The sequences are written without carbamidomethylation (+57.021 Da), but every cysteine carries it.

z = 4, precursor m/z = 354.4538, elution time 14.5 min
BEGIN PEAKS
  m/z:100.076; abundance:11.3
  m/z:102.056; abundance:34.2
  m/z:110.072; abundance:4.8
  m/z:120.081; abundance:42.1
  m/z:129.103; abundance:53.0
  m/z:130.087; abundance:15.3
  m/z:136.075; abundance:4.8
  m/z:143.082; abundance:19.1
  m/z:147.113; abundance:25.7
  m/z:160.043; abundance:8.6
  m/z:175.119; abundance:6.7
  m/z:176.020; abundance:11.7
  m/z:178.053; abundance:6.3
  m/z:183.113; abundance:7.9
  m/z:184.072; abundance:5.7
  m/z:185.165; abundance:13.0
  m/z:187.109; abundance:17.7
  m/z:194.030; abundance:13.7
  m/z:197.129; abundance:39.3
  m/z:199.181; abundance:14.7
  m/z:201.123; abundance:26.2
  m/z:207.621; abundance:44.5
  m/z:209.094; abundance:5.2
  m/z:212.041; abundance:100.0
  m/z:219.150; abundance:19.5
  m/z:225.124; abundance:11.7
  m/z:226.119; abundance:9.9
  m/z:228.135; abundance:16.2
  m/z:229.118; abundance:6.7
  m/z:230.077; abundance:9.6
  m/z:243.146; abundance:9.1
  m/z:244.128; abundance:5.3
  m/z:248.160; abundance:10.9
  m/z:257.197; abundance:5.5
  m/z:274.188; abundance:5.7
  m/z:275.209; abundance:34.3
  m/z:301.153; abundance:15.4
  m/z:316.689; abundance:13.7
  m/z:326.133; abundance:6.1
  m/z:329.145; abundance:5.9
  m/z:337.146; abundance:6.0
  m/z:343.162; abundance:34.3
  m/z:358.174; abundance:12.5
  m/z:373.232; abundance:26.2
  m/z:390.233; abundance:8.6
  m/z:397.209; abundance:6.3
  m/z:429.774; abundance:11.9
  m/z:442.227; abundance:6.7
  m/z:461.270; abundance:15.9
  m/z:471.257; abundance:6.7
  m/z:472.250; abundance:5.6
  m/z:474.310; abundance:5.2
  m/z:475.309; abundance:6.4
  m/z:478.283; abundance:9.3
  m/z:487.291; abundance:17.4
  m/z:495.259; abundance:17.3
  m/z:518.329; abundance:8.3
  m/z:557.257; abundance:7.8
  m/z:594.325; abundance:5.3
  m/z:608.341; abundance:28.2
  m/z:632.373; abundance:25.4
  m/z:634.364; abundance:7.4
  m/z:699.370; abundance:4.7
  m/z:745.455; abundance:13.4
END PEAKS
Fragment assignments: 147.11 [y1 +K], 275.21 [y2 +K], 390.23 [y3 +D], 518.33 [y4 +K], 632.37 [y5 +N], 316.69 [y5(2+)], 745.46 [y6 +I], 373.23 [y6(2+)], 429.77 [y7(2+) +L], 487.29 [y8(2+) +D], 594.33 [y10(2+) +DV], 228.14 [b2 +IN], 343.16 [b3 +D], 442.23 [b4 +V], 557.26 [b5 +D], 129.10 [y1-H2O], 130.09 [y1-NH3], 257.20 [y2-H2O], 187.11 [y3-NH3(2+)], 478.28 [y8-H2O(2+)], 326.13 [b3-NH3], 329.15 [internal NDV], 358.17 [internal NKD], 471.26 [internal INKD]
First choice: INDVDLINKDKK
Probability: 0.99
Intensity explained: 38%; Backbone bonds with an ion: 10 of 11; From protein: Disks large homolog 5 (DLG5, Q8TDM6); Location: 678-689; Taxon: Homo sapiens; Residues the ladder does not order: I1-N2

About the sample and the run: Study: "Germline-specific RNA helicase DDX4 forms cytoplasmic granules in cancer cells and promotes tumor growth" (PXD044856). Material from Homo sapiens was analysed. Proteolysis was carried out with trypsin. The instrument was LTQ Orbitrap Elite, and the fragmentation method was HCD.